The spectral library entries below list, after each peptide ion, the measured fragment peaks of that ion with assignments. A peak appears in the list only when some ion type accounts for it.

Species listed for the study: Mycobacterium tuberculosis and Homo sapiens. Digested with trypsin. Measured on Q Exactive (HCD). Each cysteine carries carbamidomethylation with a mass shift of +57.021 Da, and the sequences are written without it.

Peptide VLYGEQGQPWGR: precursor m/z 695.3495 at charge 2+
1) [136.075]=100 imm Y
2) [158.092]=10 y1-NH3
3) [159.091]=12 imm W
4) [175.118]=45 y1
5) [185.164]=52 a2
6) [213.159]=26 b2
7) [418.227]=55 y3
8) [498.249]=12 y4-NH3
9) [515.270]=53 y4
10) [700.349]=11 y6
11) [828.404]=27 y7
12) [957.436]=10 y8
13) [1014.484]=45 y9
14) [1177.529]=39 y10
Assignment confidence: secure, 99%